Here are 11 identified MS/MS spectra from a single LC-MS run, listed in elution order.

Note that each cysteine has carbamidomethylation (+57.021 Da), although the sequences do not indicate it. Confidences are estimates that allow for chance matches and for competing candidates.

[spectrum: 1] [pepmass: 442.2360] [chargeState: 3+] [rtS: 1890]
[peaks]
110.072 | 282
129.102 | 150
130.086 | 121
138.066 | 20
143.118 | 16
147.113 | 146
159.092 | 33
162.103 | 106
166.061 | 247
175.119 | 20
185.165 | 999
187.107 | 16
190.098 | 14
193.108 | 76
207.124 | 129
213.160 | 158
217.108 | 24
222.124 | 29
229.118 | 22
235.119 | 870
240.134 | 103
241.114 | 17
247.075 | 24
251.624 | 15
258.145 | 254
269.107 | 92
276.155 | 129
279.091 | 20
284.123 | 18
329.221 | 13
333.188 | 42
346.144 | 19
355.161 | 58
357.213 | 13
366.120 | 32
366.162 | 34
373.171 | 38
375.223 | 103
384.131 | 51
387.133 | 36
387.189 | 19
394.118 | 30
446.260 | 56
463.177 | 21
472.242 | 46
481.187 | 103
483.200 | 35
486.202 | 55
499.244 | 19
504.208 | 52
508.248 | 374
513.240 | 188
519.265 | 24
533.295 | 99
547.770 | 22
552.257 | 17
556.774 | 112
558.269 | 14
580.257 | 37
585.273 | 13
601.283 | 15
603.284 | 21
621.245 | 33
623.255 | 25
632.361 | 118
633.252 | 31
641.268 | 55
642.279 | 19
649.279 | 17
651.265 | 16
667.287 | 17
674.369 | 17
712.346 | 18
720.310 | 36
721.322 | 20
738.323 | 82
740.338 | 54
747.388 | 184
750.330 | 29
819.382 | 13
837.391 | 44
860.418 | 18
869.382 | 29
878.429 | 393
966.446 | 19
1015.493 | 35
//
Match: LVPHMN[+0.9840]VSAVEK, confident, 99%
Molecular formula: C58H97N15O18S
Theoretical neutral mass: 1323.6857 Da
Species: Homo sapiens
Neutral mass: 1323.686 Da
Residues whose order the peaks leave open: L1-V2
Identified fragments:
- y1, 147.113
- y2, 276.155
- y3, 375.223
- y4, 446.260
- y5, 533.295
- y6, 632.361
- y7, 747.388
- y8, 878.429
- y9, 1015.493
- y9^2, 508.248
- y10^2, 556.774
- b2, 213.160
- y1-H2O, 129.102
- y1-NH3, 130.086
- y2-H2O, 258.145
- y3-H2O, 357.213
- y8-H2O, 860.418
- y9-H2O^2, 499.244
- y10-H2O^2, 547.770
- a2, 185.165
- VS internal, 187.107
- PH-CO internal, 207.124
- VE internal, 229.118
- PH internal, 235.119
- HM-CO internal, 241.114
- MN[+0.9840] internal, 247.075
- HM internal, 269.107
- MN[+0.9840]V internal, 346.144
- PHM internal, 366.162
- N[+0.9840]VSA internal, 373.171
- HMN[+0.9840] internal, 384.131
- SAVE internal, 387.189
- PHMN[+0.9840] internal, 481.187
- HMN[+0.9840]V internal, 483.200
- PHMN[+0.9840]V internal, 580.257
- PHMN[+0.9840]VS internal, 667.287
- H immonium, 110.072

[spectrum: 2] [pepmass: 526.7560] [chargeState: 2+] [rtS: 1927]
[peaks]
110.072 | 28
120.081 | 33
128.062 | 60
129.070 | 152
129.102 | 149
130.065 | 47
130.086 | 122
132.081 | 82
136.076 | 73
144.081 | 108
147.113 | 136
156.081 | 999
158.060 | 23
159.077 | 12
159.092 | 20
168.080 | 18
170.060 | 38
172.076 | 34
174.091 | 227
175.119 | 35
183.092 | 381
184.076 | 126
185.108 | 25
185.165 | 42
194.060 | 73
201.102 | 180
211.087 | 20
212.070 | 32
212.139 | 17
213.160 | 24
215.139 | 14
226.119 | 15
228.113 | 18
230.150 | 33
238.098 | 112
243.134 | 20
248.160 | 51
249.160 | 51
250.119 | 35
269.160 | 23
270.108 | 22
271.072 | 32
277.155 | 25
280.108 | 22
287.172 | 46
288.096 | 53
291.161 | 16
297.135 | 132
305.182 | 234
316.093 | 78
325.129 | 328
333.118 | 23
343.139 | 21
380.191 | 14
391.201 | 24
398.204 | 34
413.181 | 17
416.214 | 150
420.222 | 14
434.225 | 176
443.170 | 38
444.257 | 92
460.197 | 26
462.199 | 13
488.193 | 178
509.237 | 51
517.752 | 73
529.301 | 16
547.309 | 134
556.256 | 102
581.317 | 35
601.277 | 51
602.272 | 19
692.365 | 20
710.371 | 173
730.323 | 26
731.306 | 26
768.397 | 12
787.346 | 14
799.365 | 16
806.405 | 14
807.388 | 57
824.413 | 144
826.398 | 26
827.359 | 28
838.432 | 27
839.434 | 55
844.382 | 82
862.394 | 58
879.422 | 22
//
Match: [+42.0106]-WNYIEGTK, confident, 99%
Molecular formula: C49H69N11O15
Theoretical neutral mass: 1051.4975 Da
Species: Homo sapiens
Neutral mass: 1051.497 Da
Residues whose order the peaks leave open: none
Identified fragments:
- y1, 147.113
- y2, 248.160
- y3, 305.182
- y4, 434.225
- y5, 547.309
- y6, 710.371
- y7, 824.413
- b2, 343.139
- y1-H2O, 129.102
- y1-NH3, 130.086
- y2-H2O, 230.150
- y3-H2O, 287.172
- y4-H2O, 416.214
- y5-H2O, 529.301
- y6-H2O, 692.365
- y7-H2O, 806.405
- y7-NH3, 807.388
- b2-H2O, 325.129
- b3-H2O, 488.193
- b4-H2O, 601.277
- b5-H2O, 730.323
- b5-NH3, 731.306
- b6-H2O, 787.346
- a1, 201.102
- prec-H2O^2, 517.752
- Y immonium, 136.076
- W immonium, 159.092

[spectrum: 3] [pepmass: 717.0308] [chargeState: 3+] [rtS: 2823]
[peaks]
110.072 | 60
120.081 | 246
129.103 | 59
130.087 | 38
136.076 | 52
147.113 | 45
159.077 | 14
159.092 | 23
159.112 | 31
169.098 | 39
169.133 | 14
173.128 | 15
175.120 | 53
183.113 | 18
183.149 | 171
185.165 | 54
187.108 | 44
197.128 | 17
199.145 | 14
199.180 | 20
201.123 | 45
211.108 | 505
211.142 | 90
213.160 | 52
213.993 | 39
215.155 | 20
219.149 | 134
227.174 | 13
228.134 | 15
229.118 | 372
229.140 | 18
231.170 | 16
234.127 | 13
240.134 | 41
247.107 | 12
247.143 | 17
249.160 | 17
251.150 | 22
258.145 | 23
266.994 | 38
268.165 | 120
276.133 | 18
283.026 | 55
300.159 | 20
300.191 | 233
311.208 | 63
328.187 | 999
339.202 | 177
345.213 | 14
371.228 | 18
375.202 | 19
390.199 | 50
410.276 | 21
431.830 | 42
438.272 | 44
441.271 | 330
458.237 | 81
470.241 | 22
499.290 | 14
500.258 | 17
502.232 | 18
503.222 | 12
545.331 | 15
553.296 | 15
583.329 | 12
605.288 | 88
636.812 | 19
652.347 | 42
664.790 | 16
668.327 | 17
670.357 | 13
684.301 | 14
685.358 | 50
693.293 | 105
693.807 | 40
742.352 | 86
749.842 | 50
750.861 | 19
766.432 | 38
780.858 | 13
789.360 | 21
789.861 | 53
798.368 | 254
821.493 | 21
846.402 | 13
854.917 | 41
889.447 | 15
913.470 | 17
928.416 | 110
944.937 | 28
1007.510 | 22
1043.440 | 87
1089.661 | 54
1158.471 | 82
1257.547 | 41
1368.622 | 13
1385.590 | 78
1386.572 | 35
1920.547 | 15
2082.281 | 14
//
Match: [+42.0106]-SVVLIPLGAVDDGEHSQNEK, confident, 99%
Molecular formula: C92H149N25O34
Theoretical neutral mass: 2148.0699 Da
Species: Homo sapiens
Neutral mass: 2148.071 Da
Residues whose order the peaks leave open: S1-V2, G13-E14, S16-Q17, N18-E19
Identified fragments:
- y1, 147.113
- y3, 390.199
- y5, 605.288
- y6, 742.352
- y8, 928.416
- y9, 1043.440
- y10, 1158.471
- y11, 1257.547
- y12^2, 664.790
- y13, 1385.590
- y14^2, 749.842
- y15^2, 798.368
- y16^2, 854.917
- b2, 229.118
- b3, 328.187
- b4, 441.271
- y1-H2O, 129.103
- y1-NH3, 130.087
- y2-H2O, 258.145
- y13-H2O^2, 684.301
- y15-H2O^2, 789.360
- y15-NH3^2, 789.861
- y16-NH3^2, 846.402
- b2-H2O, 211.108
- a2, 201.123
- a3, 300.191
- IP-CO internal, 183.149
- VL-CO internal, 185.165
- VV internal, 199.145
- LI-CO internal, 199.180
- IP internal, 211.142
- VL internal, 213.160
- LI internal, 227.174
- GAV internal, 228.134
- PLG internal, 268.165
- PLGA internal, 339.202
- PLGAV internal, 438.272
- PLGAVD internal, 553.296
- H immonium, 110.072

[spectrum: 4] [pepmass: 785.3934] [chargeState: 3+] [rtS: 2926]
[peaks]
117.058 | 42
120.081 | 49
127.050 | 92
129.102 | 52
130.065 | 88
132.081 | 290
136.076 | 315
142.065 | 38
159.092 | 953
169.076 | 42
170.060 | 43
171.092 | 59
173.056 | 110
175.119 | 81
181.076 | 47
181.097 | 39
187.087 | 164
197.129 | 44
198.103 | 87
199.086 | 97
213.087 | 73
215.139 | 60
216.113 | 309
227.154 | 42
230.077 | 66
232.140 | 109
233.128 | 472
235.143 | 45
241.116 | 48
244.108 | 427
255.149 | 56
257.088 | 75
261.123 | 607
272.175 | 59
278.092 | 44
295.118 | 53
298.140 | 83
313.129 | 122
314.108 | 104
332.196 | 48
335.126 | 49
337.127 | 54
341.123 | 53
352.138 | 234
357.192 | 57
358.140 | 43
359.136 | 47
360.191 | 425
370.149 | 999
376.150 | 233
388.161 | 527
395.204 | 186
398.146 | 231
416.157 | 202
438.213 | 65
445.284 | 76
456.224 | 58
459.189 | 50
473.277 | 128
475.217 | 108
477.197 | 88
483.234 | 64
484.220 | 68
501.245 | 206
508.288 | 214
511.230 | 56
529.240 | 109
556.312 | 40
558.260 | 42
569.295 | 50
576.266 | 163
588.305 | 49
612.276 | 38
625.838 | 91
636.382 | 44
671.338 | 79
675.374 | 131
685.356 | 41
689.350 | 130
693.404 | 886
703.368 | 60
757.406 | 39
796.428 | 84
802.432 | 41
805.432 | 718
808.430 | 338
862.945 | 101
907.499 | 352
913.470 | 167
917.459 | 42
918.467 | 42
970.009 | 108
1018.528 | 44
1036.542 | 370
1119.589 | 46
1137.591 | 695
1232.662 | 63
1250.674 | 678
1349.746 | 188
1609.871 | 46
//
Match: GDGWLTDPYVLTEVDGKLYGR, confident, 99%
Molecular formula: C107H160N26O34
Theoretical neutral mass: 2353.1590 Da
Species: Homo sapiens
Neutral mass: 2353.158 Da
Residues whose order the peaks leave open: G1-D2, P8-Y9
Identified fragments:
- y1, 175.119
- y2, 232.140
- y3, 395.204
- y3^2, 198.103
- y4, 508.288
- y5, 636.382
- y6, 693.404
- y7, 808.430
- y8, 907.499
- y9, 1036.542
- y10, 1137.591
- y10^2, 569.295
- y11, 1250.674
- y11^2, 625.838
- y12, 1349.746
- y12^2, 675.374
- y14, 1609.871
- y14^2, 805.432
- y15^2, 862.945
- y16^2, 913.470
- y17^2, 970.009
- b2, 173.056
- b3, 230.077
- b4, 416.157
- b5, 529.240
- y9-H2O, 1018.528
- y10-H2O, 1119.589
- y11-H2O, 1232.662
- y14-H2O^2, 796.428
- b4-H2O, 398.146
- b5-H2O, 511.230
- b6-H2O, 612.276
- a4, 388.161
- a5, 501.245
- LT-H2O internal, 197.129
- DP internal, 213.087
- LT internal, 215.139
- GW-CO internal, 216.113
- PY-CO internal, 233.128
- GW internal, 244.108
- PY internal, 261.123
- GWL internal, 357.192
- DGW internal, 359.136
- PYV internal, 360.191
- DPY internal, 376.150
- PYVL internal, 473.277
- DPYV internal, 475.217
- TDPY internal, 477.197
- PYVLTE internal, 703.368
- Y immonium, 136.076
- W immonium, 159.092

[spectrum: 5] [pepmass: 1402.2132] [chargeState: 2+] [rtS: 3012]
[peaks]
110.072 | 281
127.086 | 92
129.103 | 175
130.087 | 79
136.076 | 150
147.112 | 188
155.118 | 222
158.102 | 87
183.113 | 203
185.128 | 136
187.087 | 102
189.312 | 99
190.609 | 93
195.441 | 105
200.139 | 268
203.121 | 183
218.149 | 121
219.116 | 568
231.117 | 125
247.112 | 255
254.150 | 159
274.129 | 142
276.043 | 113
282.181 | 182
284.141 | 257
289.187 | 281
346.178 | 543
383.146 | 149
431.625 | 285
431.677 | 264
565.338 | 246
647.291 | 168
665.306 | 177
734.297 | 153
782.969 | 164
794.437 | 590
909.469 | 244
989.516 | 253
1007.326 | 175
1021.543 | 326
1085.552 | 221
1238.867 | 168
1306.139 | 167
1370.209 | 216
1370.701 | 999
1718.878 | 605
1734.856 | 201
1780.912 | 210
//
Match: M[+15.9949]VVSMTLGLHPWIANIDDTQYLAAK, fairly confident, 85%
Molecular formula: C126H199N31O37S2
Theoretical neutral mass: 2802.4085 Da
Species: Homo sapiens
Neutral mass: 2802.412 Da
Residues whose order the peaks leave open: M1-V2, S4-T6, L7-H10, P11-D17, T19-Q20, Y21-L22
Identified fragments:
- y1, 147.112
- y2, 218.149
- y3, 289.187
- y5, 565.338
- y7, 794.437
- y8, 909.469
- y15, 1718.878
- b2, 247.112
- b3, 346.178
- b6, 665.306
- b10, 1085.552
- y1-H2O, 129.103
- y1-NH3, 130.087
- y2-H2O, 200.139
- b2-CH4SO, 183.113
- b3-CH4SO, 282.181
- b6-H2O, 647.291
- a2, 219.116
- prec-CH4SO^2, 1370.209
- IA internal, 185.128
- PW internal, 284.141
- H immonium, 110.072
- Y immonium, 136.076

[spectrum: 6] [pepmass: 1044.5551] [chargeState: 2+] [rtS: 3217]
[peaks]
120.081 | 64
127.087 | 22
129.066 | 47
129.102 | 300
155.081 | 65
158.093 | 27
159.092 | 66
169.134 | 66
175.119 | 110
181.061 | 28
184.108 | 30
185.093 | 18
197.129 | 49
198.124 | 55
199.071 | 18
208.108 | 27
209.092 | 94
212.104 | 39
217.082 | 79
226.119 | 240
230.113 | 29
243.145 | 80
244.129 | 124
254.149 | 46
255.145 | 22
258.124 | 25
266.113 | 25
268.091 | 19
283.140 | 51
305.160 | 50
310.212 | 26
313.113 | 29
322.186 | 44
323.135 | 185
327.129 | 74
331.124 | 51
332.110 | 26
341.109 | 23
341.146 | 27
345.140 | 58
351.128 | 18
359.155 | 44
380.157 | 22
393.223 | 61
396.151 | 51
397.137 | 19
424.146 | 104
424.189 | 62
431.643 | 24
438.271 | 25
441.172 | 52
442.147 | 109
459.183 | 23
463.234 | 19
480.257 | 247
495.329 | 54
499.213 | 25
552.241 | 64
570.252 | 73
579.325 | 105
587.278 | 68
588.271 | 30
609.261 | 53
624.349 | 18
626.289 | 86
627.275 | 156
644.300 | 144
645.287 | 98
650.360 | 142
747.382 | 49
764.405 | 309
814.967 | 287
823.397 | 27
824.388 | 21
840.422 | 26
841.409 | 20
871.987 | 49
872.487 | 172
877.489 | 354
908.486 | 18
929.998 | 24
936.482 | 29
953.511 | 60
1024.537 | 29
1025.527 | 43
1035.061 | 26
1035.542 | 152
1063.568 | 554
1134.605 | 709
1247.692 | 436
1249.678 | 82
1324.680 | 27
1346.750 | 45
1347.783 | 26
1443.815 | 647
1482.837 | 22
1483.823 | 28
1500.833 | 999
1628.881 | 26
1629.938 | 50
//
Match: GATDNKGPVLAWINAVSAFR isolated at M+1, fairly confident, 90%
Molecular formula: C94H147N27O27
Theoretical neutral mass: 2086.0960 Da
Species: Homo sapiens
Neutral mass: 2087.096 Da (M+1 peak)
Residues whose order the peaks leave open: G1-A2
Identified fragments:
- y1, 175.119
- y2, 322.186
- y3, 393.223
- y4, 480.257
- y5, 579.325
- y6, 650.360
- y7, 764.405
- y8, 877.489
- y9, 1063.568
- y10, 1134.605
- y11, 1247.692
- y11^2, 624.349
- y12, 1346.750
- y13, 1443.815
- y14, 1500.833
- y15^2, 814.967
- y16^2, 871.987
- b2, 129.066
- b3, 230.113
- b4, 345.140
- b5, 459.183
- b6, 587.278
- b7, 644.300
- b9, 840.422
- b10, 953.511
- b11, 1024.537
- y1-NH3, 158.093
- y2-NH3, 305.160
- y4-NH3, 463.234
- y7-NH3, 747.382
- b3-H2O, 212.104
- b4-H2O, 327.129
- b5-H2O, 441.172
- b6-NH3, 570.252
- b7-H2O, 626.289
- b7-NH3, 627.275
- b9-NH3, 823.397
- b10-NH3, 936.482
- prec-NH3^2, 1035.542
- GP-CO internal, 127.087
- GP internal, 155.081
- PV-CO internal, 169.134
- PV internal, 197.129
- TD-H2O internal, 199.071
- TD internal, 217.082
- NK internal, 243.145
- GPV internal, 254.149
- AW internal, 258.124
- PVL internal, 310.212
- TDN-H2O internal, 313.113
- TDN internal, 331.124
- F immonium, 120.081
- W immonium, 159.092
- y16^2 iso1, 872.487

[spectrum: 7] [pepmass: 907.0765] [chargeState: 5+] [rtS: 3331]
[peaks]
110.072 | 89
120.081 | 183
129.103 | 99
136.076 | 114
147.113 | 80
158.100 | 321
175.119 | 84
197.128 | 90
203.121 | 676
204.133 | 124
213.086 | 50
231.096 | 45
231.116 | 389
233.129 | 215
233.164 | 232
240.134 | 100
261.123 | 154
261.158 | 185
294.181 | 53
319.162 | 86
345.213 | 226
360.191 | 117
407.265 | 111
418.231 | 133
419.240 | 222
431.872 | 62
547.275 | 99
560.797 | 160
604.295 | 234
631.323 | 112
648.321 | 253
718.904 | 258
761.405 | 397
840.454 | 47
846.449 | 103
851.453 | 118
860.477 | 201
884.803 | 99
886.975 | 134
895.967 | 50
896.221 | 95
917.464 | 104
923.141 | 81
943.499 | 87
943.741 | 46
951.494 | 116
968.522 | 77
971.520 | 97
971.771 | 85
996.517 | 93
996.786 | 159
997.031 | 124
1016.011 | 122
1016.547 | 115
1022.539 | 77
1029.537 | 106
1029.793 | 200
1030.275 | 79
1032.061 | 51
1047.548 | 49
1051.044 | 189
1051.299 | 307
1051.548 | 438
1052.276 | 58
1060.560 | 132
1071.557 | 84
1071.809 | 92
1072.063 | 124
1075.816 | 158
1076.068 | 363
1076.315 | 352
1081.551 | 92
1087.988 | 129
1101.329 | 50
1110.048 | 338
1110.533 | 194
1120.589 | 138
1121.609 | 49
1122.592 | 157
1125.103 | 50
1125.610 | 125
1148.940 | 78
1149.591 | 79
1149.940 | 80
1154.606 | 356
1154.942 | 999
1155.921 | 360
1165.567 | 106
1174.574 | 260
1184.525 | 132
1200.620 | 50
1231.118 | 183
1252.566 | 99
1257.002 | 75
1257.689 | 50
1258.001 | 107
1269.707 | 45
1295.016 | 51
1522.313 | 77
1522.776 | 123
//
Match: MVVSMTLGLHPWIANIDDTQYLAAKRAIRTVFGTEPDMIR isolated at M+1, fairly confident, 90%
Molecular formula: C202H325N55O57S3
Theoretical neutral mass: 4529.3386 Da
Species: Homo sapiens
Neutral mass: 4530.346 Da (M+1 peak)
Residues whose order the peaks leave open: M1-V2, V3-L7, G8-H10, P11-I13, A14-I16, T19-L22, A23-T34, P36-D37, M38-I39
Identified fragments:
- y1, 175.119
- y3, 419.240
- y5, 631.323
- y18^2, 1016.547
- y22^3, 846.449
- y23^3, 884.803
- y24^3, 923.141
- y27^3, 1022.539
- y30^3, 1154.606
- y33^3, 1257.002
- b2, 231.116
- b34^3, 1257.689
- b10-H2O, 1051.548
- a2, 203.121
- H immonium, 110.072
- F immonium, 120.081
- Y immonium, 136.076
- y30^3 iso1, 1154.942
Further peaks fit a co-eluting peptide: TVCFYGHLDVQPADRGDGWLTDPYVLTEVDGK, charge 4, m/z 906.68; its peaks: y1 147.113, y2 204.133, y3 319.162, y4 418.231, y5 547.275, y6 648.321, y7 761.405, y8 860.477, y10 1120.589

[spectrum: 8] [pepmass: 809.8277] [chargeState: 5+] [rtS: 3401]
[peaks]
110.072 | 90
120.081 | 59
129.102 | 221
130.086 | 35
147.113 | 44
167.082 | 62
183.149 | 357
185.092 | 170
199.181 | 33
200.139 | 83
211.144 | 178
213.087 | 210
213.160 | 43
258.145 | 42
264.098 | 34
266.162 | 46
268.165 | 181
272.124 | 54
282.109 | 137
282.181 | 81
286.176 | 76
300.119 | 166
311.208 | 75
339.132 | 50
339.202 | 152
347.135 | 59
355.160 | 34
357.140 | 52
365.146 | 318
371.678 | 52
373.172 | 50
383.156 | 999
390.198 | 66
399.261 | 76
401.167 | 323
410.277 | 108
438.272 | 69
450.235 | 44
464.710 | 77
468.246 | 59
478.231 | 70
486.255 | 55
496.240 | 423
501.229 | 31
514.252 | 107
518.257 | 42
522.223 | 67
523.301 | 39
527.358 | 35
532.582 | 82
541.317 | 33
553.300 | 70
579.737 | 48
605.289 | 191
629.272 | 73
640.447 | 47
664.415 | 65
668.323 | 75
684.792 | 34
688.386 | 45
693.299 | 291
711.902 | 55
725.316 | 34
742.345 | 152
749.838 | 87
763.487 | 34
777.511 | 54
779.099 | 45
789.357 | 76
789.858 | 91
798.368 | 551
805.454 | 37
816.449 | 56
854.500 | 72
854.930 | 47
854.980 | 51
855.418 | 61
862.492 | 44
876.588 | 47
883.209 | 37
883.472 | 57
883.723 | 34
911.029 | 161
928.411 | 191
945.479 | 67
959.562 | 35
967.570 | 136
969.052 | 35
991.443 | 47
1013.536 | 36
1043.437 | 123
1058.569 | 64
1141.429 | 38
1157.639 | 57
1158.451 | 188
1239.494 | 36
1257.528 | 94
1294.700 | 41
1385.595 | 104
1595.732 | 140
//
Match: [+43.0058]-DGSTIPIAKMFQEIVHKSVVLIPLGAVDDGEHSQNEK, fairly confident, 90%
Molecular formula: C177H286N48O58S
Theoretical neutral mass: 4044.0626 Da
Species: Homo sapiens
Neutral mass: 4044.102 Da
Residues whose order the peaks leave open: D1-I22, G25-A26, G30-E31, N35-E36
Identified fragments:
- y1, 147.113
- y3, 390.198
- y4, 518.257
- y5, 605.289
- y6, 742.345
- y6^2, 371.678
- y8, 928.411
- y8^2, 464.710
- y9, 1043.437
- y9^2, 522.223
- y10^2, 579.737
- y11, 1257.528
- y11^2, 629.272
- y13, 1385.595
- y13^2, 693.299
- y14^2, 749.838
- y15, 1595.732
- y15^2, 798.368
- y15^3, 532.582
- y1-H2O, 129.102
- y1-NH3, 130.086
- y2-H2O, 258.145
- y3-NH3, 373.172
- y4-NH3, 501.229
- y6-NH3, 725.316
- y10-NH3, 1141.429
- y13-NH3^2, 684.792
- y15-H2O^2, 789.357
- y15-NH3^2, 789.858
- PLG internal, 268.165
- PIA internal, 282.181
- SVV internal, 286.176
- PLGA internal, 339.202
- SVVL internal, 399.261
- AVDD internal, 401.167
- PIAK internal, 410.277
- PLGAV internal, 438.272
- PIAKM internal, 541.317
- PLGAVD internal, 553.300
- PIAKMF internal, 688.386
- H immonium, 110.072
- F immonium, 120.081

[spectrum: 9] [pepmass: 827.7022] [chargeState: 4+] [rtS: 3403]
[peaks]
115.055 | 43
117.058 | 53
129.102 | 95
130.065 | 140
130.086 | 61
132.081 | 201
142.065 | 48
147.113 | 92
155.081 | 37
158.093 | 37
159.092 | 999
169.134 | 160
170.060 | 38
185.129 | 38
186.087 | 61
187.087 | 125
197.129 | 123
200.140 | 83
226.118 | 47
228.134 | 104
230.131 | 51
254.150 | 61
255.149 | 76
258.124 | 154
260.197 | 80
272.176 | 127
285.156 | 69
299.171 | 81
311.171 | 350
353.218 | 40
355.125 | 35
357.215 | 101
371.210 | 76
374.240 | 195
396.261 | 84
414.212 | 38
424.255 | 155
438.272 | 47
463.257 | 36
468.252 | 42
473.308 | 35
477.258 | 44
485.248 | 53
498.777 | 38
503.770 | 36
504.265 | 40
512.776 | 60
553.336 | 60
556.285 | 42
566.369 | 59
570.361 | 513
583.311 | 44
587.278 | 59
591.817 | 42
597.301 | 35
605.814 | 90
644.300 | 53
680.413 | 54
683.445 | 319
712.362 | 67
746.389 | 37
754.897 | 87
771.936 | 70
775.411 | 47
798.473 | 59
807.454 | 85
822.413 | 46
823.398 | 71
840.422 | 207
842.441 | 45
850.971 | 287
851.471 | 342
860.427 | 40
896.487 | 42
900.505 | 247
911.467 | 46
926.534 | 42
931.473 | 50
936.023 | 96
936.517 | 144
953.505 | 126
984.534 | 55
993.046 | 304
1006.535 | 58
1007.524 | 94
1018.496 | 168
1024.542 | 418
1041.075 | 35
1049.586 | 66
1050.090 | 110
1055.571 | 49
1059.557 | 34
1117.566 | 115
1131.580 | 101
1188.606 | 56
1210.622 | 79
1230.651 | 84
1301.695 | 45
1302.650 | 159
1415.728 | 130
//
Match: GATDNKGPVLAWINAVSAFRALEQDLPVNIK, confident, 99%
Molecular formula: C149H239N41O44
Theoretical neutral mass: 3306.7725 Da
Species: Homo sapiens
Neutral mass: 3306.780 Da
Residues whose order the peaks leave open: G1-K6, P8-V9, F19-L22
Identified fragments:
- y1, 147.113
- y2, 260.197
- y3, 374.240
- y4, 473.308
- y5, 570.361
- y6, 683.445
- y7, 798.473
- y8, 926.534
- y9, 1055.571
- y13^2, 771.936
- y14^2, 807.454
- y15^2, 850.971
- y16^2, 900.505
- y17^2, 936.023
- y18^2, 993.046
- y19^2, 1049.586
- b6, 587.278
- b7, 644.300
- b9, 840.422
- b10, 953.505
- b10^2, 477.258
- b11, 1024.542
- b11^2, 512.776
- b12, 1210.622
- b12^2, 605.814
- b15^2, 754.897
- y1-H2O, 129.102
- y1-NH3, 130.086
- y3-NH3, 357.215
- y5-NH3, 553.336
- y18-NH3^2, 984.534
- y19-NH3^2, 1041.075
- b9-H2O, 822.413
- b9-NH3, 823.398
- b10-H2O^2, 468.252
- b11-H2O, 1006.535
- b11-NH3, 1007.524
- b11-H2O^2, 503.770
- b11-NH3^2, 504.265
- b12-NH3^2, 597.301
- b15-NH3^2, 746.389
- GP internal, 155.081
- NA-CO internal, 158.093
- PV-CO internal, 169.134
- LA internal, 185.129
- NA internal, 186.087
- PV internal, 197.129
- IN-CO internal, 200.140
- IN internal, 228.134
- AW-CO internal, 230.131
- GPV internal, 254.150
- AW internal, 258.124
- NAV internal, 285.156
- INA internal, 299.171
- PVN internal, 311.171
- LAW internal, 371.210
- WIN internal, 414.212
- LPVN internal, 424.255
- AWIN internal, 485.248
- PVLAWI internal, 680.413
- W immonium, 159.092
- y15^2 iso1, 851.471
- y17^2 iso1, 936.517
- y19^2 iso1, 1050.090

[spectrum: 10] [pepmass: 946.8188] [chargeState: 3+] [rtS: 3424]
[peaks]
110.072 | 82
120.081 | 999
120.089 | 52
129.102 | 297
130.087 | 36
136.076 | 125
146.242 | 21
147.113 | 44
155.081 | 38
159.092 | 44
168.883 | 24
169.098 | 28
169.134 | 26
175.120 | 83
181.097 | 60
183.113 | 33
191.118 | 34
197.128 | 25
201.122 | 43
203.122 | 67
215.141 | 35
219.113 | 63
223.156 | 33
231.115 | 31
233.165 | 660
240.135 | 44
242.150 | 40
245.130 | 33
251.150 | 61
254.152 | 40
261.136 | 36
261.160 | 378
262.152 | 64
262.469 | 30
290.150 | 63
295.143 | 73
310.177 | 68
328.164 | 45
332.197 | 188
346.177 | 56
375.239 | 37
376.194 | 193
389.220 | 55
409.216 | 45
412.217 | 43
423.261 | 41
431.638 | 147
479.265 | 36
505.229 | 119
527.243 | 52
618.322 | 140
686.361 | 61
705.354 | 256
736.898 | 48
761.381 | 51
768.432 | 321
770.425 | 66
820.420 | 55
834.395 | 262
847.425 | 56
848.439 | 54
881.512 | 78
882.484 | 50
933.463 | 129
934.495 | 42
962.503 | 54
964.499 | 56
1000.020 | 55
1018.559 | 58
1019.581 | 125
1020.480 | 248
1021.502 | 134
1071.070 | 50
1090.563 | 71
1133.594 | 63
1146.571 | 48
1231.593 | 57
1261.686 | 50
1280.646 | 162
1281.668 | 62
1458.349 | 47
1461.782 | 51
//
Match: FLQWTELLDPTNVFISVESIENSR isolated at M+1, fairly confident, 90%
Molecular formula: C129H197N31O41
Theoretical neutral mass: 2836.4283 Da
Species: Homo sapiens
Neutral mass: 2837.435 Da (M+1 peak)
Residues whose order the peaks leave open: F1-L2, W4-D9, P10-V13
Identified fragments:
- y1, 175.120
- y2, 262.152
- y3, 376.194
- y4, 505.229
- y5, 618.322
- y6, 705.354
- y7, 834.395
- y8, 933.463
- y9, 1020.480
- y10, 1133.594
- y11, 1280.646
- b2, 261.160
- b3, 389.220
- b9, 1146.571
- a2, 233.165
- IS-H2O internal, 183.113
- IS internal, 201.122
- LQ internal, 242.150
- PTNV internal, 412.217
- F immonium, 120.081
- W immonium, 159.092

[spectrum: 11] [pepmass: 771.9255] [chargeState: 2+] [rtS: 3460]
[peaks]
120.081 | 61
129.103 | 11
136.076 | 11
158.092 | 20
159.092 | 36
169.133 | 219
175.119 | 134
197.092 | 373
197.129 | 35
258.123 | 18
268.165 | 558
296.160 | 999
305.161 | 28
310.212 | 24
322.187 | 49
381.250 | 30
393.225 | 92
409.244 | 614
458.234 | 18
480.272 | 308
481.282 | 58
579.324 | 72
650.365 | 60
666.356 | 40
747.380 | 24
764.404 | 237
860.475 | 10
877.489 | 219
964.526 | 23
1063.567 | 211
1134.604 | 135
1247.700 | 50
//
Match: [+42.0106]-GPVLAWINAVSAFR, confident, 99%
Molecular formula: C73H111N19O18
Theoretical neutral mass: 1541.8354 Da
Species: Homo sapiens
Neutral mass: 1541.836 Da
Residues whose order the peaks leave open: G1-P2, V10-S11
Identified fragments:
- y1, 175.119
- y2, 322.187
- y3, 393.225
- y5, 579.324
- y6, 650.365
- y7, 764.404
- y8, 877.489
- y9, 1063.567
- y10, 1134.604
- y11, 1247.700
- b2, 197.092
- b3, 296.160
- b4, 409.244
- b6, 666.356
- b9, 964.526
- y1-NH3, 158.092
- y2-NH3, 305.161
- y7-NH3, 747.380
- a3, 268.165
- a4, 381.250
- PV-CO internal, 169.133
- PV internal, 197.129
- AW internal, 258.123
- PVL internal, 310.212
- F immonium, 120.081
- W immonium, 159.092

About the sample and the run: Derived from Homo sapiens. Digested with trypsin. Fragmentation used: HCD.